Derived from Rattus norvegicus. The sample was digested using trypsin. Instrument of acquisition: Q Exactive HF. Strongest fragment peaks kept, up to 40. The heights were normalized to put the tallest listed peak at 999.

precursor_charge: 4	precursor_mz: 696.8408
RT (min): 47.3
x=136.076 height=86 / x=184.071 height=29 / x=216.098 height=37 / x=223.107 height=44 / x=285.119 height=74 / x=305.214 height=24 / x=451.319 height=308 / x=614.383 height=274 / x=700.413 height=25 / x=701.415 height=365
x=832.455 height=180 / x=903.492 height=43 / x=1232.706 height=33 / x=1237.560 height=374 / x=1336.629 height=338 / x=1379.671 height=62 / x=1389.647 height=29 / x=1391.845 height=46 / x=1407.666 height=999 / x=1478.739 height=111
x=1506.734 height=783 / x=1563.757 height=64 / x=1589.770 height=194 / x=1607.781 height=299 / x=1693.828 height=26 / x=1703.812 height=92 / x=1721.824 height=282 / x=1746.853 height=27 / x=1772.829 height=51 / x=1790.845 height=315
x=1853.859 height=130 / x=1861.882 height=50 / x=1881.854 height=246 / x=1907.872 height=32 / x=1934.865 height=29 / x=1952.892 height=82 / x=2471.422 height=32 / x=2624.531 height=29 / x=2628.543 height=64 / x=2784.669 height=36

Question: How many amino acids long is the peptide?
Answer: 19 residues in total.

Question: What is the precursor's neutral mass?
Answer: A neutral mass of 2783.334 Da follows from (m/z − 1.00728) × 4.

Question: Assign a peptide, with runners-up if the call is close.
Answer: [TMTpro]-STEDRDNDVAVTNC[Carbamidomethyl]AMSYK[TMTpro]
Reliability: very high, 99%

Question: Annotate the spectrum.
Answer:
  136.076 imm. Y
  216.098 internal TN
  305.214 whole tag
  451.319 y1
  614.383 y2
  701.415 y3
  832.455 y4
  903.492 y5
  1237.560 b8
  1336.629 b9
  1379.671 a10
  1389.647 b10-H2O
  1407.666 b10
  1478.739 a11
  1506.734 b11
  1589.770 b12-H2O
  1607.781 b12
  1693.828 a13
  1703.812 b13-H2O
  1721.824 b13
  1853.859 a14
  1881.854 b14
  1934.865 b15-H2O
  1952.892 b15

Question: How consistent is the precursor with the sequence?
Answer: With a calculated m/z of 696.8411, the error comes to -0.4 ppm.

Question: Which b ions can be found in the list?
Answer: b8, b9, b10, b11, b12, b13, b14 and b15.

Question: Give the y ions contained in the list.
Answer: y1, y2, y3, y4 and y5.